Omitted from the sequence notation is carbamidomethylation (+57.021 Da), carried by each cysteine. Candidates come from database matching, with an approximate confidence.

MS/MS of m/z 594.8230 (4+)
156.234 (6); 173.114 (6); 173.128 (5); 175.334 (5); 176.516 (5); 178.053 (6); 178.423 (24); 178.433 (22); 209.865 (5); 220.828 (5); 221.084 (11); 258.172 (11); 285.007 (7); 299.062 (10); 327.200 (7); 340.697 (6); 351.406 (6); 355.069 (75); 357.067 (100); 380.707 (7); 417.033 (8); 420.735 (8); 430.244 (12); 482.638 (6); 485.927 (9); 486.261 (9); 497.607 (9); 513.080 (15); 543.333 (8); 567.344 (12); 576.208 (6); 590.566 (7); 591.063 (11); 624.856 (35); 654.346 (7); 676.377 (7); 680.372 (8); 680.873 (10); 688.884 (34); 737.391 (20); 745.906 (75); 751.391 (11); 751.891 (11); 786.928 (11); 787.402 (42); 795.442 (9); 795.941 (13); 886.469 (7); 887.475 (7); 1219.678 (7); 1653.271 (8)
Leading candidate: MKGLIDEVNQDFTNRINKLK
Assignment confidence: good
Chemical formula: C103H174N30O32S | Theoretical neutral mass: 2375.2631 Da | Precursor mass error: -0.1 ppm | Explained intensity: 41% | Bond coverage: 7 of 19 | From protein: Fibrinogen alpha chain (FGA, P02671) | Location: 70-89 | Taxon: Homo sapiens | Stretches of unproven order: M1-L4, D6-E7, F12-K20
Assigned peaks: 430.244 = b4 | 497.607 = y12 3+ | 543.333 = b5 | 567.344 = y9 2+ | 590.566 = parent-NH3 4+ | 624.856 = y10 2+ | 680.372 = y11-NH3 2+ | 680.873 = y11-NH3 2+ M+1 | 688.884 = y11 2+ | 737.391 = y12-NH3 2+ | 745.906 = y12 2+ | 786.928 = y13-NH3 2+ | 787.402 = b7 | 795.442 = y13 2+ | 795.941 = y13 2+ M+1 | 886.469 = b8 | 887.475 = b8 M+1

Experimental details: This sample is of Homo sapiens origin. Immunoprecipitated proteins in 2 M urea, reduced with DTT, alkylated with iodoacetamide, digested with LysC then trypsin, C18 desalted. Label-free nanoLC 80 min gradient on Orbitrap Fusion Lumos. Conditions of this sample: material: synovial fluid, immunoprecipitated; clinical group: rheumatoid arthritis. The protease used was trypsin. Spectra from Orbitrap Fusion Lumos, fragmentation method HCD.